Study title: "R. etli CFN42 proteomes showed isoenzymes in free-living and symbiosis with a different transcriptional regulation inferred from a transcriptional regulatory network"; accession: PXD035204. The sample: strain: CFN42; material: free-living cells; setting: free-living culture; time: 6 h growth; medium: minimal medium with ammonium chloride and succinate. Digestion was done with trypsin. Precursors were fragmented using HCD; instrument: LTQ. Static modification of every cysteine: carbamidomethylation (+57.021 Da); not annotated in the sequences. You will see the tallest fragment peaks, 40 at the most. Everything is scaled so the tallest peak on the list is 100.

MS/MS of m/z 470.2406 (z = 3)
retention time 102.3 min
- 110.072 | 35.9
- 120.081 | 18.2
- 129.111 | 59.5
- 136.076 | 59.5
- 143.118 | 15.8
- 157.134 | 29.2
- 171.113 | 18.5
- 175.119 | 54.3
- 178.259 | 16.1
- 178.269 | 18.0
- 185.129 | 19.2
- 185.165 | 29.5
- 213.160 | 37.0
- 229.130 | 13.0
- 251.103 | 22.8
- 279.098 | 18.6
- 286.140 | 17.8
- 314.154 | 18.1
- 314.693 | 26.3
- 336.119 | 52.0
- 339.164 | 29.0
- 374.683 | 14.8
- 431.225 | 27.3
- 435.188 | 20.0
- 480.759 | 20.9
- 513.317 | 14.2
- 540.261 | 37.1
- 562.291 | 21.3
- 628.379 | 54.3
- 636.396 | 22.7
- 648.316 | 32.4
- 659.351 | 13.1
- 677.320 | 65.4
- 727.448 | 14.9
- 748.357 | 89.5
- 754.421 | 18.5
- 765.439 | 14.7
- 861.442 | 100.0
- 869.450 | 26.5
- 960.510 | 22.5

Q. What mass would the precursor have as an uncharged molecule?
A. Take the m/z, subtract 1.00728, multiply what remains by 3, and you get 1407.700 Da.

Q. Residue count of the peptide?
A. Peptide length = 12 residues.

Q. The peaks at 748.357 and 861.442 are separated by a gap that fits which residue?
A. A residue mass of 113.084, that of leucine or isoleucine (L/I), matches the observed gap of 113.085.

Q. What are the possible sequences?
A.
  LGDYVLAHAYMR (firm, 99%)

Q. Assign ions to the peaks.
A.
- immonium H, 110.07
- immonium Y, 136.08
- a2, 143.12
- int. LA-CO, 157.13
- b2, 171.11
- y1, 175.12
- int. LA, 185.13
- int. VL-CO, 185.17
- int. VL, 213.16
- int. DY-CO, 251.10
- int. DY, 279.10
- b3, 286.14
- int. GDY, 336.12
- y5²⁺, 339.16
- y6²⁺, 374.68
- y7²⁺, 431.23
- int. GDYV, 435.19
- y8²⁺, 480.76
- y4, 540.26
- y9²⁺, 562.29
- y11²⁺, 648.32
- y5, 677.32
- y6, 748.36
- y7, 861.44
- b8, 869.45
- y8, 960.51

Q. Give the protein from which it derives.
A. AMP nucleosidase (amn, Q2KAK4), residues 329 to 340.